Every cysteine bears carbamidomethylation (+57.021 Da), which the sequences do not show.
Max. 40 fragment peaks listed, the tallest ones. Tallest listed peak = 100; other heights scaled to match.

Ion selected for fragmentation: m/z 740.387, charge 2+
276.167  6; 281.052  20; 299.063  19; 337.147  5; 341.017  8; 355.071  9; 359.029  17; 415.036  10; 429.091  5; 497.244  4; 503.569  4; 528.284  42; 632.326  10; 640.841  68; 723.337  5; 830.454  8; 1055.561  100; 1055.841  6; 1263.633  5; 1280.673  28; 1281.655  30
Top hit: AQPQPQQQAQVTR (prob. 90%)
Elemental formula: C61H102N22O21
Theoretical neutral mass: 1478.7590 Da
Intensity explained: 61%
Backbone bonds with an ion: 4 of 12
Source protein: MJ0042 family finger-like domain protein (MXAN_5723, Q1D0G2)
Protein positions: 246-258
Taxon: Myxococcus xanthus
Stretches of unproven order: A1-Q2, P3-Q4, P5-Q6, Q7-V11, T12-R13
Annotation:
| m/z | ion |
|---|---|
| 276.167 | y2 |
| 830.454 | y7 |
| 1055.561 | y9 |
| 528.284 | y9++ |
| 1280.673 | y11 |
| 640.841 | y11++ |

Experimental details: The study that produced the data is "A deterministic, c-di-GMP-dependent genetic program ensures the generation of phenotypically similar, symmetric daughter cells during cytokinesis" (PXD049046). Taxonomy: Myxococcus xanthus. The protein sample was treated with trypsin for digestion. These are HCD spectra acquired on Orbitrap Exploris 480.